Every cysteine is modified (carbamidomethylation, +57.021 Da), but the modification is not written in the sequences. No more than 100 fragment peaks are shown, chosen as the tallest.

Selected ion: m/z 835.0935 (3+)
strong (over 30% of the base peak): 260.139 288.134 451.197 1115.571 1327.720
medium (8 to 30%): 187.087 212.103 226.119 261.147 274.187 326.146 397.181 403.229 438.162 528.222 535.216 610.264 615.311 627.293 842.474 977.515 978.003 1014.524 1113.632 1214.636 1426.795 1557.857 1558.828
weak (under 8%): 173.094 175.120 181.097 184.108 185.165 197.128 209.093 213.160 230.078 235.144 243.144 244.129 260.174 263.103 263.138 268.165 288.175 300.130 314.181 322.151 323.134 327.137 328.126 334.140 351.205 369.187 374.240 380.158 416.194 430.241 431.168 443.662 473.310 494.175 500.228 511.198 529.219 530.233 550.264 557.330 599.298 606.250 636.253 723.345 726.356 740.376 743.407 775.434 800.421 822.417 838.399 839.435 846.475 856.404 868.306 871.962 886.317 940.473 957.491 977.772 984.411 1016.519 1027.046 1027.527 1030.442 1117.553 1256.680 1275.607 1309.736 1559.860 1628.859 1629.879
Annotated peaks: 175.12: y1 | 274.19: y2 | 403.23: y3 | 615.31: y5 | 743.41: y6 | 842.47: y7 | 957.49: y8 | 1014.52: y9 | 1115.57: y10 | 1214.64: y11 | 1327.72: y12 | 1426.80: y13 | 1557.86: y14 | 1628.86: y15 | 871.96: y16++ | 977.52: y18++ | 1027.05: y19++ | 288.13: b2 | 451.20: b3 | 550.26: b4 | 940.47: y8-NH3 | 260.14: a2 | 184.11: int PN-CO | 185.17: int VI-CO | 197.13: int VP | 212.10: int PN | 213.16: int VI | 235.14: int YV-CO | 263.14: int YV | 300.13: int NNA | 326.15: int PNN | 397.18: int PNNA | 416.19: int NAMV | 528.22: int PNNAM | 627.29: int PNNAMV
Suggested sequence: TWYVPNNAMVIVTGDVKPDEVR
ID confidence: 99%
Modified residues: none; Chemical formula: C112H175N29O34S; Monoisotopic mass: 2502.2577 Da; Mass error: +0.4 ppm; Explained intensity: 63%; Bond coverage: 18 of 21; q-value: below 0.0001; Organism: Cupriavidus metallidurans; Order taken from the database: T1-W2, P5-N6, P18-D19

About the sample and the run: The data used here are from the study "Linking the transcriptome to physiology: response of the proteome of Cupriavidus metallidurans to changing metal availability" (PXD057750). Origin (species): Cupriavidus metallidurans CH34. Sample conditions: medium: Tris-buffered mineral salt medium with sodium gluconate. enzyme=trypsin. Precursors were fragmented using HCD; instrument: Orbitrap Exploris 480.